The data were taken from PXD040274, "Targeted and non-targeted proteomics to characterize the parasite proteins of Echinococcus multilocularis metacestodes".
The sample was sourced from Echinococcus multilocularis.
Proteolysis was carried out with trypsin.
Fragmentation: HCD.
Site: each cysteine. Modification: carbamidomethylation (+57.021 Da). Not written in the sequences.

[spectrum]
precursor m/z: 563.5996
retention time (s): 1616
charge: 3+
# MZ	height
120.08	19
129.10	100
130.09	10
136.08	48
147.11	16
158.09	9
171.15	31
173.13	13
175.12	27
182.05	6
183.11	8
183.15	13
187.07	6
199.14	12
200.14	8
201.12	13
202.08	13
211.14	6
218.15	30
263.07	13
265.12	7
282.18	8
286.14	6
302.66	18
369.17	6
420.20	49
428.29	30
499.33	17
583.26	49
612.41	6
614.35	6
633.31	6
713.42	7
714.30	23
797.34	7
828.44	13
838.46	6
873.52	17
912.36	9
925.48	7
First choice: KVGEVTVDM(+15.99)MYGGMR (0.98)
Calculated mass: 1687.7732 Da | Mass error: +2.2 ppm | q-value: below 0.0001 | From protein: Citrate synthase (EmuJ_001028500, A0A068YK77) | Species: Echinococcus multilocularis
Peak assignments: 136.08 is immonium Y, 158.09 is y1-NH3+, 175.12 is y1+, 211.14 is b2-NH3+, 286.14 is int(VGE), 420.20 is y4+, 583.26 is y5+, 614.35 is b6+, 713.42 is b7+, 714.30 is y6+, 797.34 is y7-CH4SO+, 828.44 is b8+